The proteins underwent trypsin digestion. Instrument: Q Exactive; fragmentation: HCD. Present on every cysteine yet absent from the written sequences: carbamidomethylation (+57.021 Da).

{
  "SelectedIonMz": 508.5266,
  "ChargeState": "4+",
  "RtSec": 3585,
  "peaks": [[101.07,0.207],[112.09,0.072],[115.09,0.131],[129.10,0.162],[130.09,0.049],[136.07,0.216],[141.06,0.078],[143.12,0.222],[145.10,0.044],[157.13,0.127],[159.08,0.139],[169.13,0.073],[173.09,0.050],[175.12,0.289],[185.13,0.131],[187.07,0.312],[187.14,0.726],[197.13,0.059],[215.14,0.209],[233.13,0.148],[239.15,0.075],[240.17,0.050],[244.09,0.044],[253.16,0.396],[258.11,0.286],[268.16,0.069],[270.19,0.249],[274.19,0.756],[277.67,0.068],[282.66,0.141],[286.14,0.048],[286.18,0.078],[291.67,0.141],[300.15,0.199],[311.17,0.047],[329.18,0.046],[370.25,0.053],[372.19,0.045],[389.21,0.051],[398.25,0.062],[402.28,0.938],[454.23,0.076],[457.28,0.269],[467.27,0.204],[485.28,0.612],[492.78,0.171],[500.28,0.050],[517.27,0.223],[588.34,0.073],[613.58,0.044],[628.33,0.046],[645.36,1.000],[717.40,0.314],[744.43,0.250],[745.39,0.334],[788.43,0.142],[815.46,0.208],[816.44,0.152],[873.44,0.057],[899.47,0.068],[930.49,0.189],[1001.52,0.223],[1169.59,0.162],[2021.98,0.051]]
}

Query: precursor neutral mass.
By the relation M = (m/z − 1.00728) × 4, M is 2030.077 Da.

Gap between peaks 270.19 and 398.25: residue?
Subtraction gives 128.06, which matches the residue mass of glutamine (Q) (128.06).

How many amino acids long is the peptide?
A total of 19 residues.

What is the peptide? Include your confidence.
LRQSPYATLADAVGADVRK
Confidence: 99%

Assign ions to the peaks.
101.07 -> imm. Q | 112.09 -> imm. R-NH3 | 129.10 -> y1-H2O | 130.09 -> y1-NH3 | 136.07 -> imm. Y | 145.10 -> AT-CO internal | 157.13 -> LA-CO internal | 159.08 -> AD-CO internal | 173.09 -> AT internal | 185.13 -> LA internal | 187.07 -> AD internal | 187.14 -> TL-CO internal | 197.13 -> TL-H2O internal | 215.14 -> TL internal | 244.09 -> GAD internal | 253.16 -> b2-NH3 | 258.11 -> ADA internal | 270.19 -> b2 | 282.66 -> b5-H2O^2+ | 286.14 -> DAV internal | 286.18 -> y2-NH3 | 291.67 -> b5^2+ | 300.15 -> LAD internal | 370.25 -> a3 | 372.19 -> RQS internal | 398.25 -> b3 | 402.28 -> y3 | 457.28 -> a4 | 467.27 -> b4-H2O | 485.28 -> b4 | 500.28 -> y4-NH3 | 588.34 -> y5 | 645.36 -> y6 | 717.40 -> a6 | 744.43 -> y7 | 745.39 -> b6 | 788.43 -> a7 | 815.46 -> y8 | 816.44 -> b7 | 899.47 -> b8-H2O | 930.49 -> y9 | 1001.52 -> y10